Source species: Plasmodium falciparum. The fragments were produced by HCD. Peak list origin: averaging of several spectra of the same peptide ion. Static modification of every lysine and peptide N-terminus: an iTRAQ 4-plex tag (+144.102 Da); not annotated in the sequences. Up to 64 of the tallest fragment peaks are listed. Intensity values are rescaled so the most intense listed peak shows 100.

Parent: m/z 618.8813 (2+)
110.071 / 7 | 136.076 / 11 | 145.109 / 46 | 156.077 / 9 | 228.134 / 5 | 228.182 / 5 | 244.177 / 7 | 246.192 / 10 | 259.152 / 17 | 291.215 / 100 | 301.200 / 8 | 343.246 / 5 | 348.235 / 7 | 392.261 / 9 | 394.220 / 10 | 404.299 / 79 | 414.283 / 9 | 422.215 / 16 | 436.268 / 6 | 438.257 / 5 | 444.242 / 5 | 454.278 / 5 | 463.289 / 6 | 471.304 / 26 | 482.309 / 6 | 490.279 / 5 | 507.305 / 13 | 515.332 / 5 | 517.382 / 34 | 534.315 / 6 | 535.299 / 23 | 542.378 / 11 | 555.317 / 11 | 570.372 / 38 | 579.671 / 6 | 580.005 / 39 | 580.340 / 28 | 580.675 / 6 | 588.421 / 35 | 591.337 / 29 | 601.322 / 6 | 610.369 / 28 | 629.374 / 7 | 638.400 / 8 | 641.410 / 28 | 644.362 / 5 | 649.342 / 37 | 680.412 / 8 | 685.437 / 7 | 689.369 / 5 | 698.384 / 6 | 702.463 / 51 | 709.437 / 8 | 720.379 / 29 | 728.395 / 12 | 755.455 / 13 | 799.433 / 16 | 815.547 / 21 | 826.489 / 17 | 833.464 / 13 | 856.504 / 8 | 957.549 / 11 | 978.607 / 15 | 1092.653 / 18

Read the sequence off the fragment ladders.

The neutral mass is 1235.748 Da for the 2+ precursor at m/z 618.8813.

The y ions, taken from the C-terminus, build up from water plus a proton (19.018):
y1 291.215: +272.197 = K(+144.10)
y2 404.299: +113.084 = L/I
y3 517.382: +113.083 = L/I
y4 588.421: +71.039 = A
y5 702.463: +114.042 = N
y6 815.547: +113.084 = L/I
y7 978.607: +163.060 = Y
The last y ion falls 258.15 short of MH+, which corresponds to N with the terminal +144.10

b series (read from the N-terminus; start 1.007, a proton):
b1 259.152: +258.145 = N with the terminal +144.10
b2 422.215: +163.063 = Y
b3 535.299: +113.084 = L/I
b4 649.342: +114.043 = N
b5 720.379: +71.037 = A
b6 833.464: +113.085 = L/I
From the final b ion to the full peptide (MH+, water subtracted): 385.28 = a gap consistent with K(+144.10) + L/I

The sequence assigned to this spectrum is NYLNALLK, and its computed mass is 1235.748 Da. Telling L from I takes more than these masses.

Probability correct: 99%
Annotated peaks:
* 291.215 = y1
* 404.299 = y2
* 517.382 = y3
* 588.421 = y4
* 702.463 = y5
* 815.547 = y6
* 978.607 = y7
* 259.152 = b1
* 422.215 = b2
* 535.299 = b3
* 649.342 = b4
* 720.379 = b5
* 833.464 = b6
* 685.437 = y5-NH3
* 394.220 = a2
* 507.305 = a3
* 610.369 = precursor-NH3++
* 228.134 = internal LN
* 136.076 = imm Y
* 145.109 = intact tag